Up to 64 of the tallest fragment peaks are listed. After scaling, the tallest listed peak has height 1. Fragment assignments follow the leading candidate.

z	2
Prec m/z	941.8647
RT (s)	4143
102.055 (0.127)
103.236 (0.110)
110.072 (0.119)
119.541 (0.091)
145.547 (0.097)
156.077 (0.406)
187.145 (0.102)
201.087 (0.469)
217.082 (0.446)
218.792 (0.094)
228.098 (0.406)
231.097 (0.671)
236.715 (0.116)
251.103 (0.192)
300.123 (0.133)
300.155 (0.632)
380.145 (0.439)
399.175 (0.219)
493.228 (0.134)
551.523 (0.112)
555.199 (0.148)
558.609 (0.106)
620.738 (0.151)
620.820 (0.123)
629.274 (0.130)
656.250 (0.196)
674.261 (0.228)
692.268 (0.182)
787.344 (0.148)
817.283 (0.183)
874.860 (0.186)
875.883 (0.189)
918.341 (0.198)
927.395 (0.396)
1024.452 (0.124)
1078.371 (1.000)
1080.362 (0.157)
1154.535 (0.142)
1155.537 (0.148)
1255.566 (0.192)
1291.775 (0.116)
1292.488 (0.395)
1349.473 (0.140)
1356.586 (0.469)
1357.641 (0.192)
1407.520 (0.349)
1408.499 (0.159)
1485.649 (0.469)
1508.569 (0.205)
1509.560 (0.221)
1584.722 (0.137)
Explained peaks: y1 +H (156.077), y3 +GW (399.175), y6 +C(+57.02)EE (817.283), y7 +T (918.341), y8 +C(+57.02) (1078.371), y10 +TI (1292.488), y11 +D (1407.520), y12 +T (1508.569), b7 (692.268), b3-H2O (228.098), b7-H2O (674.261), b8-H2O (787.344), Imm-E (102.055), Imm-H (110.072), y12+i (1509.560)
Top candidate: GTSETDTIC(+57.02)TC(+57.02)EEGWH
Posterior probability: 99%
PTMs: carbamidomethylation on C9 and carbamidomethylation on C11
Calculated monoisotopic mass: 1881.7145 Da
Error: +0.2 ppm
Bond coverage: 9 of 15
From protein: Tumor necrosis factor receptor superfamily member 5 (CD40, P25942)
Protein positions: 95-110
Protein's organism: Homo sapiens
Precursor neutral mass: 1881.715 Da

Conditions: Source organism: Homo sapiens. Sample details: material: formalin-fixed paraffin-embedded tumor tissue; clinical group: diffuse large B-cell lymphoma; mixed: patient tumor and super-SILAC cell line standard; extract: tryptic peptides, strong anion exchange fractionation. Fragment ions were generated by HCD.